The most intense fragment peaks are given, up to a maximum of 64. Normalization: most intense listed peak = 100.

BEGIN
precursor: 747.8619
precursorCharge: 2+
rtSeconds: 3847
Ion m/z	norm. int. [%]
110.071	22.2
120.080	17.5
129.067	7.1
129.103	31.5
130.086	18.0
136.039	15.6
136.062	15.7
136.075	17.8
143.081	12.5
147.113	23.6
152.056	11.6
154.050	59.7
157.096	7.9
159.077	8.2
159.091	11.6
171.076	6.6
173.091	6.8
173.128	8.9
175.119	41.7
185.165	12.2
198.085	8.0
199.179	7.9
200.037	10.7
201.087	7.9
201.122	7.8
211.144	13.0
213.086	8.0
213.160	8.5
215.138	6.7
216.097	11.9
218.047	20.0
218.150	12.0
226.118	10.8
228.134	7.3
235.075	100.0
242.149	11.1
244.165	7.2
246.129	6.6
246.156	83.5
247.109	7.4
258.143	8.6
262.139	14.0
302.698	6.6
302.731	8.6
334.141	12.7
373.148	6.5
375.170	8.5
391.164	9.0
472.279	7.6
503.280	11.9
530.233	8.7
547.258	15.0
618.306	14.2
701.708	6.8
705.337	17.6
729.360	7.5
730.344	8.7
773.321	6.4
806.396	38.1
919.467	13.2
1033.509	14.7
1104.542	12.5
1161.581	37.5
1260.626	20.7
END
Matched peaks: 147.113 y1 +K, 262.139 y2 +D, 503.280 y4 +QL, 618.306 y5 +D, 705.337 y6 +S, 806.396 y7 +T, 919.467 y8 +I, 1033.509 y9 +N, 1104.542 y10 +A, 1161.581 y11 +G, 1260.626 y12 +V, 235.075 b2 +SM[+15.9949], 334.141 b3 +V, 391.164 b4 +G, 129.103 y1-H2O, 130.086 y1-NH3, 171.076 b2-CH4SO, 373.148 b4-H2O, 228.134 internal VGA, 375.170 internal M[+15.9949]VGA
Leading candidate: SM[+15.9949]VGANITSDQLDK 0.99
Monoisotopic mass: 1493.7032 Da
Error: +4.1 ppm
Matched intensity: 41%
Backbone bonds with an ion: 11 of 13
Precursor neutral mass: 1493.709 Da
Peptide ends: one end was not made by the enzyme
Order taken from the database: S1-M2, Q11-L12

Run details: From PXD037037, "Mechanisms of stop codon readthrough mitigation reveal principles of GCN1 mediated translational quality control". Species listed for the study: Caenorhabditis elegans and Homo sapiens. Proteins were cut into peptides with trypsin. Fragmentation by HCD; spectra measured on Q Exactive HF.